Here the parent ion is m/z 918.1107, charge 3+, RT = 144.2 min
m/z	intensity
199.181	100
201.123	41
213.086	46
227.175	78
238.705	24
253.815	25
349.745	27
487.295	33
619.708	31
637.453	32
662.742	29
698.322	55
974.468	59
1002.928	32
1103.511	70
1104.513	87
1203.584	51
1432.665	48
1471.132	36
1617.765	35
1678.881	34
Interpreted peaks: y6 at 698.322 | y8 at 974.468 | y9 at 1103.511 | y12 at 1432.665 | b2 at 227.175 | b4 at 487.295 | a2 at 199.181 | internal-TV at 201.123 | y9 13C at 1104.513
Possible peptides:
* IIIM[+15.9949]M[+15.9949]GSGAETALETVEYLNNHGEK, probability 90%
Molecular formula: C117H190N30O42S2
Calculated monoisotopic mass: 2751.3095 Da
Matched intensity: 59%
Cleavages seen: 6 of 24
From protein: Pyruvate flavodoxin/ferrodoxin oxidoreductase (nifJ, Q8KC02)
Protein positions: 272-296
Species: Chlorobaculum tepidum
Measured neutral mass: 2751.310 Da
Order not fixed by the main ion series: I3-M4, M5-L13, E14-V16, Y18-L19, N20-K25

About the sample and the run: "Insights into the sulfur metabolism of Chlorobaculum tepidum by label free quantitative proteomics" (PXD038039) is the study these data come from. The material is from Chlorobaculum tepidum TLS. Recorded for this sample: material: whole cell lysate; time: 40 hours post incubation. The peptides come from proteins digested with trypsin. Ion dissociation was performed by HCD.